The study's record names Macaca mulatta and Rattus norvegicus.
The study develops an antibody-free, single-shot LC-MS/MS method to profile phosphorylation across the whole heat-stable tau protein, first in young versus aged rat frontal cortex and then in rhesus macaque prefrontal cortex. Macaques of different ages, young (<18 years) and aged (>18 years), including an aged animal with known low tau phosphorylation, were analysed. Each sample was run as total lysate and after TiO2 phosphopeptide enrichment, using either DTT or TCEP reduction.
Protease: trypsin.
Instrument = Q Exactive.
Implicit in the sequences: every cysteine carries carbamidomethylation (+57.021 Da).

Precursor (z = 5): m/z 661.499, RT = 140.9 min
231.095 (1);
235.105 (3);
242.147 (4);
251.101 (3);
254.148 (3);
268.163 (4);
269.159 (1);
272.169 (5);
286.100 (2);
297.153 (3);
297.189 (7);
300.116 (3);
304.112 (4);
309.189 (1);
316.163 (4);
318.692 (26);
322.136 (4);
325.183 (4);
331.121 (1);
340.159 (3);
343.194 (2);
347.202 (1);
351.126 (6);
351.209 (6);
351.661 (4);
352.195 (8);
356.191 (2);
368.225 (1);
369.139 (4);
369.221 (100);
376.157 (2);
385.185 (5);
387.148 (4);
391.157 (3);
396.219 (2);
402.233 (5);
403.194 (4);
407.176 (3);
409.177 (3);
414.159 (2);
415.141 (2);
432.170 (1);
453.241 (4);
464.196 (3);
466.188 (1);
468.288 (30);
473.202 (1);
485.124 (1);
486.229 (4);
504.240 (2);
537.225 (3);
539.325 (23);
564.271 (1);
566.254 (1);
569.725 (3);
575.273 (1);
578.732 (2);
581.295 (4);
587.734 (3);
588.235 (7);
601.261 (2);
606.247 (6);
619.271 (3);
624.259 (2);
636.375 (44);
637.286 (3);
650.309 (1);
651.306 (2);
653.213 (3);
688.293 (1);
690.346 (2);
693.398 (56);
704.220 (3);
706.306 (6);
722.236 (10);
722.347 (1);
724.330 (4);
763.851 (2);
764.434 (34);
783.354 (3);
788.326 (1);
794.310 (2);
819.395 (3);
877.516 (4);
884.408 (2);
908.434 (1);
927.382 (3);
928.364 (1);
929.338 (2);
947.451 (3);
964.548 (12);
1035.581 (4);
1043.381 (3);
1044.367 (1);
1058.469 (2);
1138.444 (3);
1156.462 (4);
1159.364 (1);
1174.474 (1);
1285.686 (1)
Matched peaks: b2+ = 231.095, internal FS = 235.105, internal LQ = 242.147, internal SY = 251.101, internal PAV = 268.163, y2+ = 272.169, internal SDT-H2O = 286.100, internal AGPA = 297.153, b3-H2O+ = 300.116, internal SDT = 304.112, internal PAF = 316.163, y6++ = 318.692, internal SYA = 322.136, internal GPAV = 325.183, internal QSD = 331.121, internal PQN = 340.159, internal ASLA = 343.194, y7++ = 347.202, y3-H2O+ = 351.209, y3-NH3+ = 352.195, internal QNL = 356.191, y3+ = 369.221, b4-H3PO4+ = 387.148, internal PAFS = 403.194, internal QSDT = 432.170, internal PQNL = 453.241, y4+ = 468.288, b4+ = 485.124, y5+ = 539.325, internal PAFSY = 566.254, internal PQNLQ = 581.295, y6+ = 636.375, b6+ = 653.213, y7+ = 693.398, b7-H3PO4+ = 722.236, y8+ = 764.434, y9+ = 877.516, y10+ = 964.548, y11+ = 1035.581, b10+ = 1159.364, b11-H3PO4+ = 1174.474, y13+ = 1285.686
Proposed peptides:
* ETSS[+79.9663]PAS[+79.9663]PQNLQSDTPAFSYASLAGPAVPPR (favoured)
* ETS[+79.9663]SPAS[+79.9663]PQNLQSDTPAFSYASLAGPAVPPR (outside chance)
Neutral mass: 3302.459 Da